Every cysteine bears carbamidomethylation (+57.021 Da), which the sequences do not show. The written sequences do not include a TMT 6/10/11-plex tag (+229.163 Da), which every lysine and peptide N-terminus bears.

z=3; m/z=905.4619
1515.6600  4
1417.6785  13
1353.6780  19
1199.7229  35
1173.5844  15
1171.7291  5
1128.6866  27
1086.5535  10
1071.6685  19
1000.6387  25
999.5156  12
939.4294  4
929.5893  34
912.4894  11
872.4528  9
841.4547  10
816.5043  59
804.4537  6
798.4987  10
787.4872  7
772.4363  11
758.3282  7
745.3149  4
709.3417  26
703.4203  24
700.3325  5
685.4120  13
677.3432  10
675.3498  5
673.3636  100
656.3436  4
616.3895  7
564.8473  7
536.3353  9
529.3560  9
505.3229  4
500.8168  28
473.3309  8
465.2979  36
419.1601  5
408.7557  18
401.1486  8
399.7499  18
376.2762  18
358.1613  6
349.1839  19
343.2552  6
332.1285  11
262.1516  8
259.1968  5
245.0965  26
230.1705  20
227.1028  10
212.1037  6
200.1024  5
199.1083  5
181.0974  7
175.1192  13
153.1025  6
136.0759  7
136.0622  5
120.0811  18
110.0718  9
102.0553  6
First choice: LSVSSLLAAGAPM[Oxidation]SSSAS[Phospho]VPNLSSR (0.99)
Chemical formula: C108[13C]4H194N30[15N]O42PS
Precursor error: +2.9 ppm
Explained intensity: 64%
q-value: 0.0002
Protein: E3 ubiquitin-protein ligase HECTD1 (Hectd1, Q69ZR2)
Location: 1521-1545
Residues the ladder does not order: S2-V3, P12-A17, P20-L22
Peak identities: y1 at 175.1192, AAG internal at 200.1024, PN internal at 212.1037, cleaved tag at 230.1705, PM[Oxidation] internal at 245.0965, y2 at 262.1516, PM[Oxidation]S internal at 332.1285, b1 at 343.2552, y3 at 349.1839, PM[Oxidation]SS internal at 419.1601, b3 at 529.3560, b4 at 616.3895, y6-17 at 656.3436, y6 at 673.3636, b5-18 at 685.4120, b5 at 703.4203, y14-98^2 at 709.3417, y14^2 at 758.3282, y7 at 772.4363, b6-18 at 798.4987, b6 at 816.5043, y8-98 at 841.4547, y9-98 at 912.4894, b7 at 929.5893, y8 at 939.4294, y10-98 at 999.5156, b9 at 1071.6685, y11-98 at 1086.5535, b10 at 1128.6866, a11 at 1171.7291, y12-98 at 1173.5844, b11 at 1199.7229, y14-98 at 1417.6785, y14 at 1515.6600

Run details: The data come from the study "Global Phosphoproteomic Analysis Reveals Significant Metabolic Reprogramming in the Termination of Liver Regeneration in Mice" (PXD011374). Sample source (organism): Mus musculus. The sample: material: liver; extract: phosphopeptides (IMAC enrichment). Protein cleavage by trypsin. MS/MS on Q Exactive Plus, fragmentation by HCD.